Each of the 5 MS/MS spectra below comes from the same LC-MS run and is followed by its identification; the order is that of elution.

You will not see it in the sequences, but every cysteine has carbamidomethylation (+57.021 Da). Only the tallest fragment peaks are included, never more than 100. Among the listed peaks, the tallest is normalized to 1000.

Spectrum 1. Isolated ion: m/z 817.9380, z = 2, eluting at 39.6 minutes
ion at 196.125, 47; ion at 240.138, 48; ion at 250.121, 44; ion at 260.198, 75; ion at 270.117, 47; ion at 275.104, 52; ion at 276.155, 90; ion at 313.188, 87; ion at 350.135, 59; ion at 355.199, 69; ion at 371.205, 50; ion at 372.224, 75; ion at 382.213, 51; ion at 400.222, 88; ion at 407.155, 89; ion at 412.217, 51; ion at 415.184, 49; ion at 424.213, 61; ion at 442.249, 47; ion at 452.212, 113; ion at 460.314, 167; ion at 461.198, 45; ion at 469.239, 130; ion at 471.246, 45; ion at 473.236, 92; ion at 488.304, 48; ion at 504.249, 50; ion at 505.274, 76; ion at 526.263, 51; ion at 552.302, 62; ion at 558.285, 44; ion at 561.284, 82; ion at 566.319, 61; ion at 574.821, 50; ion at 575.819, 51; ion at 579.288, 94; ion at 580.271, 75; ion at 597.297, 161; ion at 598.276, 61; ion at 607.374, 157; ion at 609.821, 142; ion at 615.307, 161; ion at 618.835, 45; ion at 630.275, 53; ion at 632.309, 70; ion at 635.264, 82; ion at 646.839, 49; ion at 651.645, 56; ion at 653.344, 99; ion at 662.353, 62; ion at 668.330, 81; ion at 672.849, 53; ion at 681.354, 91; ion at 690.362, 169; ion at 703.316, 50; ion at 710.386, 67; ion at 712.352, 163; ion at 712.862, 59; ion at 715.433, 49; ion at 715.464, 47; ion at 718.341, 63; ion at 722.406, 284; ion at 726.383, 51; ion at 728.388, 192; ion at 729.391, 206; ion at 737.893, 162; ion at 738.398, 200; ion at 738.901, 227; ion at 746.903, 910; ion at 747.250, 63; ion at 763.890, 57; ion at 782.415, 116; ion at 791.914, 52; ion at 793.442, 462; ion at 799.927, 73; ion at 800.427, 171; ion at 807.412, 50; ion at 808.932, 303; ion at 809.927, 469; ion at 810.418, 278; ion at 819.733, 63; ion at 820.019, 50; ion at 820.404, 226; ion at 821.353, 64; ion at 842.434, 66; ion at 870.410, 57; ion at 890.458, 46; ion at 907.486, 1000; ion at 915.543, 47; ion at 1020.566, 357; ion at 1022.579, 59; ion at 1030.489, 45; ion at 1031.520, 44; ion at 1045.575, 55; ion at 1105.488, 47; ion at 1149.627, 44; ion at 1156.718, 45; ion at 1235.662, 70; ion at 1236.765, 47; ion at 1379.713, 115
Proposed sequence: AALGSSQLNADFSLIK (confidence 99%)
Chemical formula: C72H119N19O24
Calculated mass: 1633.8675 Da
Error: -3.7 ppm
Matched intensity: 56%
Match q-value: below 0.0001
Protein match: Efflux transporter, RND family, MFP subunit (NU08_2589, A0A444VXL5)
Order not fixed by the main ion series: S13-L14, I15-K16
Ions assigned:
y2: 260.20
b4: 313.19
internal DFS: 350.14
a5: 372.22
b5-H2O: 382.21
b5: 400.22
y4: 460.31
b6-H2O: 469.24
y10++: 574.82
b7-H2O: 597.30
b7-NH3: 598.28
y5: 607.37
y11-NH3++: 609.82
b7: 615.31
y12-NH3++: 653.34
y13-H2O++: 681.35
y13++: 690.36
b8-H2O: 710.39
y6: 722.41
b8: 728.39
y14-H2O++: 737.89
y14-NH3++: 738.40
y14-NH3++ iso1: 738.90
y14++: 746.90
y15++: 782.42
y7: 793.44
precursor-H2O++: 808.93
b9: 842.43
y8-NH3: 890.46
y8: 907.49
y9: 1020.57
y11: 1235.66
y13: 1379.71
Probably mixed in: FGSDLDSVTLNVIEK/2 at m/z 818.92, with y2 276.16, b4 407.16, y4 488.30, b6 635.26, y6 715.43, y8 915.54

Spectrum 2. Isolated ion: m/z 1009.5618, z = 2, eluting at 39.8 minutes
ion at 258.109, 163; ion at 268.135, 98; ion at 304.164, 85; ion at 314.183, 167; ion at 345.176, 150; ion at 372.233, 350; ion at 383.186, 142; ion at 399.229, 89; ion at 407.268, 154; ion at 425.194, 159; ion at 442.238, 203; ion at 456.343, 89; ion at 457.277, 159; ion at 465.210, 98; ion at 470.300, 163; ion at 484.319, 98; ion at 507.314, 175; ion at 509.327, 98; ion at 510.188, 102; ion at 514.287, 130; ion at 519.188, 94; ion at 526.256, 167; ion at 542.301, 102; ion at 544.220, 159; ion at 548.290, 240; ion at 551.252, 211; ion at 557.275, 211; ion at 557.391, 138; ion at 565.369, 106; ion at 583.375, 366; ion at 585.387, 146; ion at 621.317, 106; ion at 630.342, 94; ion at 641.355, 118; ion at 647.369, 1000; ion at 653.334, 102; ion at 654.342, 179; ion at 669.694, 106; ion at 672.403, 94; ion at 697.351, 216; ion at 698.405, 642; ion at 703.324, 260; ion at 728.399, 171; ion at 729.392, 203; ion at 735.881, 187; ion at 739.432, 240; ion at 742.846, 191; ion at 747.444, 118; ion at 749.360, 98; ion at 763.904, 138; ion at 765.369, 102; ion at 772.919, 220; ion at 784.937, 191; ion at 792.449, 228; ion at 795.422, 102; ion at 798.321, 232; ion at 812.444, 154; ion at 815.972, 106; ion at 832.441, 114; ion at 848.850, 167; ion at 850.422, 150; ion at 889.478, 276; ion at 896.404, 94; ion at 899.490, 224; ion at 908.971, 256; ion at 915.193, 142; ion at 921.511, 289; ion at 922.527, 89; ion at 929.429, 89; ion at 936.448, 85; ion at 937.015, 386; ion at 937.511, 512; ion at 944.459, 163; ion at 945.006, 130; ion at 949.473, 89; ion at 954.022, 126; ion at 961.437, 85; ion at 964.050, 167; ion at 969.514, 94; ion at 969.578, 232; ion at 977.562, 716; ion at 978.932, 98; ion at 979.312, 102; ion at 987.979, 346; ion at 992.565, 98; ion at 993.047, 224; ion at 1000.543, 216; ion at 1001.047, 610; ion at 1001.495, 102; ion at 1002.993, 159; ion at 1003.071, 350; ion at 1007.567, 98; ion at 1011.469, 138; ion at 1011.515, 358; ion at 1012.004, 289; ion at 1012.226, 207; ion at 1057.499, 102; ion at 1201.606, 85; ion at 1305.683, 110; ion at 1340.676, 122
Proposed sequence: IKELVDNSLM(ox)LVTALNTK (confidence 90%)
Chemical formula: C88H156N22O29S
Calculated mass: 2017.1129 Da
Error: -1.9 ppm
Matched intensity: 26%
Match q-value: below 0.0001
Protein match: Fumarate hydratase class II (fumC, A0ABY0LU02)
Order not fixed by the main ion series: I1-L4, L9-V12, T13-K18
Ions assigned:
y3-NH3: 345.18
y4-H2O: 457.28
b4: 484.32
b5-H2O: 565.37
b5: 583.38
y6-NH3: 630.34
y6: 647.37
b6: 698.41
b13-NH3++: 728.40
b14-NH3++: 763.90
b7-NH3: 795.42
b7: 812.44
b8: 899.49
precursor-CH4SO++: 977.56
precursor-H2O++: 1000.54
precursor-NH3++: 1001.05

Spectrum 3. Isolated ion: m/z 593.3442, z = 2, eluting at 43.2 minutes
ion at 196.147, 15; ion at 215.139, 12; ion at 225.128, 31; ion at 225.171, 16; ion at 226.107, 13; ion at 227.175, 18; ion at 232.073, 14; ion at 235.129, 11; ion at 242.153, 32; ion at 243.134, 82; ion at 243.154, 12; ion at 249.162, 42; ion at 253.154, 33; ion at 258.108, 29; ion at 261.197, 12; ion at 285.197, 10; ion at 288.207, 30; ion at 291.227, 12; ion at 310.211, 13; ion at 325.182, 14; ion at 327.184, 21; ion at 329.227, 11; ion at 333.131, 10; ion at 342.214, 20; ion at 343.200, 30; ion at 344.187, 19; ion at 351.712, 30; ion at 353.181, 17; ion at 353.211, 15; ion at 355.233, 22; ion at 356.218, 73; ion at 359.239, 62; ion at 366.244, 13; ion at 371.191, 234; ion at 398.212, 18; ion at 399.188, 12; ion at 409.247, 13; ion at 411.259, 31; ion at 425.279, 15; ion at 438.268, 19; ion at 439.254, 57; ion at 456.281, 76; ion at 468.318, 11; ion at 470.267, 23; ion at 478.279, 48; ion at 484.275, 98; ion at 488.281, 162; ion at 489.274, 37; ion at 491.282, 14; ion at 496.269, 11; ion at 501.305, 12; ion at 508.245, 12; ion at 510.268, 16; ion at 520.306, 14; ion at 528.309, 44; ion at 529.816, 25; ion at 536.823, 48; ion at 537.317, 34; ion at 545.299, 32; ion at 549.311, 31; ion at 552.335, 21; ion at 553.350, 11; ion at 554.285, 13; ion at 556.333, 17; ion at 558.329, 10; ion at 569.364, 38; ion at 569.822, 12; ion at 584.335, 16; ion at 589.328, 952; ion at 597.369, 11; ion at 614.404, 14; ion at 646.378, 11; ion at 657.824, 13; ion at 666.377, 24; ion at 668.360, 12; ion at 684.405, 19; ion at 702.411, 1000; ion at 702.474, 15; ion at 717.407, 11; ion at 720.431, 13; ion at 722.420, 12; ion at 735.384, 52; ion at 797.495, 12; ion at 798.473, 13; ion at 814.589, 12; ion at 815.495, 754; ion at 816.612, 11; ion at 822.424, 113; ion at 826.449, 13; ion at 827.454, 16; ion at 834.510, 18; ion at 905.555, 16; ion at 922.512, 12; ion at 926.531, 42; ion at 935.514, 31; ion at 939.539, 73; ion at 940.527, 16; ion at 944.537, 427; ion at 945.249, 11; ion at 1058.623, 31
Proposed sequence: GALELITEALR (confidence 90%) / GALELLTEALR (confidence 5%)
The sequence fits with Ile and with Leu.
Chemical formula: C52H92N14O17
Calculated mass: 1184.6765 Da
Error: -2.2 ppm
Matched intensity: 73%
Order not fixed by the main ion series: G1-L3, L10-R11
Ions assigned, assuming the first:
internal IT: 215.14
internal LI: 227.18
b3: 242.15
internal LE: 243.13
y2: 288.21
y3-NH3: 342.21
y6-NH3++: 343.20
y6++: 351.71
b4-H2O: 353.18
internal LEL: 356.22
y3: 359.24
b4: 371.19
a5: 456.28
y4-H2O: 470.27
b5: 484.28
y4: 488.28
y9-H2O++: 520.31
precursor-H2O++: 584.34
y5: 589.33
y6-H2O: 684.41
y6: 702.41
y7-H2O: 797.50
y7-NH3: 798.47
y7: 815.50
b8: 827.45
y8-H2O: 926.53
y8: 944.54

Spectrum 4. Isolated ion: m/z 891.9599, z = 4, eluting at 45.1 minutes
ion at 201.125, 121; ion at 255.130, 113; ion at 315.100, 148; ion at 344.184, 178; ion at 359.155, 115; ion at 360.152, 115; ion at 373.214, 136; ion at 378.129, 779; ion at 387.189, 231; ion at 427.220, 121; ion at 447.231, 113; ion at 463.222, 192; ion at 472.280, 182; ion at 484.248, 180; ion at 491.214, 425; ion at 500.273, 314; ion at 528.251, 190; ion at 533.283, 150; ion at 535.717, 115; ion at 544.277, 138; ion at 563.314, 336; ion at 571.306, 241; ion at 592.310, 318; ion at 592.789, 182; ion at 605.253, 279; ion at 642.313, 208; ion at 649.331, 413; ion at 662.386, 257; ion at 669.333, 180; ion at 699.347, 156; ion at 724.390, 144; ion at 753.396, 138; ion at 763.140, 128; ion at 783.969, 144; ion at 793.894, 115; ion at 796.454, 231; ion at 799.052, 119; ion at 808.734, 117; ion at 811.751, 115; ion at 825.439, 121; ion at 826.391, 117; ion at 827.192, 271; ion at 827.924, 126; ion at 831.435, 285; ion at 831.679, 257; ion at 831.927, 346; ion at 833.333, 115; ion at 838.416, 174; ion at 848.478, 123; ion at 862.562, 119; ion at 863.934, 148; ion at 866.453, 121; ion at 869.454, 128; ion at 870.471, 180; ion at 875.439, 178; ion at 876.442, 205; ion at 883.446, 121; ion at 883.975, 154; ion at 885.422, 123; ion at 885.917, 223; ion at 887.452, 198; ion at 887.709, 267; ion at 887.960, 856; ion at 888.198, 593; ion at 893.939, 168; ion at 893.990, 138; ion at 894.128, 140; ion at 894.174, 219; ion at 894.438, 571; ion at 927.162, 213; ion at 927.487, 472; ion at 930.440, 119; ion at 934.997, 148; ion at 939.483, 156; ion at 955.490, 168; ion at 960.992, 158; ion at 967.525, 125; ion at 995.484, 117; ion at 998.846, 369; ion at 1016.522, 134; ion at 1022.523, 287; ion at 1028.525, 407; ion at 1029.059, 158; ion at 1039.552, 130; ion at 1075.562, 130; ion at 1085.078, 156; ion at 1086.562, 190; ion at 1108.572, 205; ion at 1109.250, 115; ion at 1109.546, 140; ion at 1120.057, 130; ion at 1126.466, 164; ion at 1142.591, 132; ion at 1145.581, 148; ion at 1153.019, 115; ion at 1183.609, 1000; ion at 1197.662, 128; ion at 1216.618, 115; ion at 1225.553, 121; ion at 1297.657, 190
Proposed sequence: IETGVANTGDPVEIIGMGAEKLTSTITGVEMFRK (confidence 90%)
Chemical formula: C154H258N40O52S2
Calculated mass: 3563.8215 Da
Error: -3.1 ppm
Matched intensity: 31%
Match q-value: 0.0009
Protein match: Elongation factor Tu (tuf, A0A444W185)
Order not fixed by the main ion series: I1-E2, G4-V5, N7-T8, G9-I14, G16-A19, E20-I26, G28-K34
Ions assigned:
b3: 344.18
internal ETGV: 387.19
y8++: 484.25
b5: 500.27
y4-H2O: 563.31
b6: 571.31
b9-NH3: 826.39
y32++++: 831.44
y32++++ iso1: 831.68
y32++++ iso2: 831.93
y7: 866.45
y15++: 870.47
precursor-H2O++++: 887.45
precursor-NH3++++: 887.71
precursor-NH3++++ iso1: 887.96
y26+++: 927.16
y28+++: 998.85
y29+++: 1022.52
y19++: 1028.53
y20++: 1085.08
b24-H2O++: 1183.61

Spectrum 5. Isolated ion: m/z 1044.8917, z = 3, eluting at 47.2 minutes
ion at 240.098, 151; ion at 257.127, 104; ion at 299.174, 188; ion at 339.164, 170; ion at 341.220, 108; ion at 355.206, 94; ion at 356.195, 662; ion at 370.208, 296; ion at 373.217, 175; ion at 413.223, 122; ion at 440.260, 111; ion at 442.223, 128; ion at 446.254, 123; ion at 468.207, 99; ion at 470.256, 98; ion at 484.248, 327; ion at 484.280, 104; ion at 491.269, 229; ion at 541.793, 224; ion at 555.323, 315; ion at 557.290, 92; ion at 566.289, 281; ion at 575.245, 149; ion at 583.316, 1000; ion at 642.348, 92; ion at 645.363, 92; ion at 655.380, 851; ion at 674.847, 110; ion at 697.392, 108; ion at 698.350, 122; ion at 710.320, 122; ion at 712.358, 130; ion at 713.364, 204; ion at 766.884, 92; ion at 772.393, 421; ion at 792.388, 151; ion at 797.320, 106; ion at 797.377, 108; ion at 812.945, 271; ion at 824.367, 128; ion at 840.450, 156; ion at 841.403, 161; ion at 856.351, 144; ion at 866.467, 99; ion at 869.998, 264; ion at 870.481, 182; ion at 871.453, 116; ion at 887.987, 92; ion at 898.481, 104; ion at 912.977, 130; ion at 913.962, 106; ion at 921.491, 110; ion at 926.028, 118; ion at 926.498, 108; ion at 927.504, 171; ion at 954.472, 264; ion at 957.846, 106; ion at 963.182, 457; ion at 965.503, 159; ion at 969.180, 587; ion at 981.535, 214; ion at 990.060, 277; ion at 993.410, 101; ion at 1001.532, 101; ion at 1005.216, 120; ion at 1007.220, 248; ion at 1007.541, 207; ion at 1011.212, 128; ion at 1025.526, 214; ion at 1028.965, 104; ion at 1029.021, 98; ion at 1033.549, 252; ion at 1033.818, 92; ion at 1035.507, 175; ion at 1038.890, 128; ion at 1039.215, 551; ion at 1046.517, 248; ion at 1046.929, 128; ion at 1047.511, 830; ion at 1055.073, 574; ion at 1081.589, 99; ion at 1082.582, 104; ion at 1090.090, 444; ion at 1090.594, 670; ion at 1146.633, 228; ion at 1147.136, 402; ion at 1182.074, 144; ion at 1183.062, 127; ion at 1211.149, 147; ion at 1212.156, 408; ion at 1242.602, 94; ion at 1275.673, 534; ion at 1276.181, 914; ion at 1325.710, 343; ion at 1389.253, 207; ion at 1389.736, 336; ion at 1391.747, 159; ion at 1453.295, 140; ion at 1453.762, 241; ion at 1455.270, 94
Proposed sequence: NLQQVEELAEQIIGMQLITPQTPPEGKK (confidence 99%)
Chemical formula: C137H230N36O45S
Calculated mass: 3131.6537 Da
Error: -0.1 ppm
Matched intensity: 51%
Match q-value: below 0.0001
Protein match: Succinate--CoA ligase [ADP-forming] subunit beta (sucC, A0AAC9CYZ6)
Order not fixed by the main ion series: N1-L2, G14-I18, P20-T22, P23-K28
Ions assigned:
b3-NH3: 339.16
b3: 356.20
y7-NH3++: 370.21
b4: 484.25
y9++: 491.27
y10++: 541.79
a5: 555.32
b5-NH3: 566.29
b5: 583.32
y6: 655.38
b6: 712.36
y15++: 812.95
b7-NH3: 824.37
b7: 841.40
y8-H2O: 866.47
y17++: 926.03
a8: 926.50
b8: 954.47
y26+++: 969.18
y9: 981.54
y18++: 990.06
b9: 1025.53
precursor-H2O+++: 1038.89
precursor-NH3+++: 1039.22
y20-NH3++: 1081.59
y10: 1082.58
y20++: 1090.09
y20++ iso1: 1090.59
y21++: 1146.63
y21++ iso1: 1147.14
y22++: 1211.15
y23++: 1275.67
y23++ iso1: 1276.18
y25++: 1389.25
y26++: 1453.30

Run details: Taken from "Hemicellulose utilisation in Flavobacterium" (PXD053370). The biological material was derived from Flavobacterium sp. F52. Sample details: strain: DSM2064 (UW101); material: whole cells; medium: minimal A medium with xyloglucan. The digest was prepared with trypsin. Data acquired on Orbitrap Fusion.